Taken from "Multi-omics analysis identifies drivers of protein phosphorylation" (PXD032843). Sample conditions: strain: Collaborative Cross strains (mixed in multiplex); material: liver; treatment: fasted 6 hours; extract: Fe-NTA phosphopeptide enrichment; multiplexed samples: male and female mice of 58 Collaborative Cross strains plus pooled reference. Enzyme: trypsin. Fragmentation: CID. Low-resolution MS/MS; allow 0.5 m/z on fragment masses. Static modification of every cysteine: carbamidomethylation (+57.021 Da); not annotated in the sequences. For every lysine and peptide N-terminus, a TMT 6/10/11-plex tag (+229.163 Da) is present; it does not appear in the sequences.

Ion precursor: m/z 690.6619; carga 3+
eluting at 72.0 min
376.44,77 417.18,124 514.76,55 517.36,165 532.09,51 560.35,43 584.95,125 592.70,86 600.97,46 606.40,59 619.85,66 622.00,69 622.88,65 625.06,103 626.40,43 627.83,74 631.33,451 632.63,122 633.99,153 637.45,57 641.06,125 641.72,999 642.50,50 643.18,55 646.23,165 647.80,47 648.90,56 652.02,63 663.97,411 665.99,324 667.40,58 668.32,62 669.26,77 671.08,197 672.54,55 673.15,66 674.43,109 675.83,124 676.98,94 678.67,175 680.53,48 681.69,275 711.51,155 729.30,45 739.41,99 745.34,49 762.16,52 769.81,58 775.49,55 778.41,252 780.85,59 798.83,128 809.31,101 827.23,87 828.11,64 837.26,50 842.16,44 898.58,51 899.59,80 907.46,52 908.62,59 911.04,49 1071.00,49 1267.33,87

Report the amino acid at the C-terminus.
Arginine, written R.

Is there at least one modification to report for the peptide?
Yes, the peptide is modified: phosphorylation on S1.

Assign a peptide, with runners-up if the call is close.
S[Phospho]LALDIDRDTEDQNR (99%)

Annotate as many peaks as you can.
y10²⁺ at 631.33 | b12-H3PO4²⁺ at 778.41 | y8²⁺ at 517.36 | b5-H3PO4 at 711.51 | y3 at 417.18 | b5 at 809.31 | b12²⁺ at 827.23 | b14-H3PO4²⁺ at 899.59 | y13²⁺ at 780.85 | b11²⁺ at 769.81

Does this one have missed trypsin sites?
The enzyme failed to cut after R8, giving a count of 1.

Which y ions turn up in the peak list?
y3, y8, y10 and y13.

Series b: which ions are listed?
b5, b11 and b12.